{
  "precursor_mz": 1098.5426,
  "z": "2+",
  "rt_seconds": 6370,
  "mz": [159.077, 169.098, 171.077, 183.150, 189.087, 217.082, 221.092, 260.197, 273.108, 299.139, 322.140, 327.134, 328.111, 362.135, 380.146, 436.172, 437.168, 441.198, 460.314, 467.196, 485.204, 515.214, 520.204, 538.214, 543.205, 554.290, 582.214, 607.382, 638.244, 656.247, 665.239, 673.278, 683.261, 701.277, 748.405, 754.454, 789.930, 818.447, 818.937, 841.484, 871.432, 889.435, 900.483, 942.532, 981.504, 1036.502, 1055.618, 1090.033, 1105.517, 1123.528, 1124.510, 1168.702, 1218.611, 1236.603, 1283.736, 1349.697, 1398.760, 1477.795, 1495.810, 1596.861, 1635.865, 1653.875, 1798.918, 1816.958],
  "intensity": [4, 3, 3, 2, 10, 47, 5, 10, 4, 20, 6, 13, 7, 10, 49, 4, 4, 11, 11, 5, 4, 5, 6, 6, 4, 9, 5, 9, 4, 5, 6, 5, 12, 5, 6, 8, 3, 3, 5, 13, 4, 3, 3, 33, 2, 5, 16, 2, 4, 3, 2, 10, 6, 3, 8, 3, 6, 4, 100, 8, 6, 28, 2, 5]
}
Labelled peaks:
mz,ion
260.20,y2 +IK
460.31,y4 +SI
607.38,y5 +F
754.45,y6 +F
841.48,y7 +S
942.53,y8 +T
1055.62,y9 +I
1168.70,y10 +L
1283.74,y11 +D
1398.76,y12 +D
1495.81,y13 +P
748.41,y13^2
1596.86,y14 +T
1653.88,y15 +G
1816.96,y16 +Y
217.08,b2 +SE
380.15,b3 +Y
543.21,b4 +Y
701.28,b6 +GT
1477.80,y13-18
789.93,y14-18^2
1635.87,y15-18
818.94,y15-17^2
1798.92,y16-18
981.50,y17-18^2
362.14,b3-18
189.09,a2
515.21,a4
1090.03,precursor-17^2
159.08,internal-GT
221.09,internal-YG
299.14,internal-YY-28
322.14,internal-YGT
327.13,internal-YY
441.20,internal-PDDL
485.20,internal-YYGT
Top hit: SEYYGTPDDLITSFFSIIK (confident, 99%)
PTMs: none | Elemental formula: C103H150N20O33 | Calculated monoisotopic mass: 2195.0674 Da | Share of listed intensity explained: 79% | Bonds covered: 15 of 18 | Protein: Rhoptry-associated protein 2 (PF3D7_0501600, Q8I484) | Location: 283-301 | Taxon: Plasmodium falciparum | Measured neutral mass: 2195.071 Da | Residues the ladder does not order: S1-E2, S16-I17, I18-K19

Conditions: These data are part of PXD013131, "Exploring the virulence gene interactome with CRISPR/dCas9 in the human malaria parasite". The origin of the sample is Plasmodium falciparum 3D7. The study identifies proteins associated with var virulence gene regulatory elements in Plasmodium falciparum by targeting a tagged, catalytically inactive Cas9 to var promoters or introns, cross-linking, and immunoprecipitating chromatin for label-free proteomics. A non-targeted dCas9 strain served as background control, with replicate immunoprecipitations per strain. Conditions of this sample: strain: 3D7. Proteolytic enzyme: trypsin. Instrument: Q Exactive HF-X (fragmentation by HCD).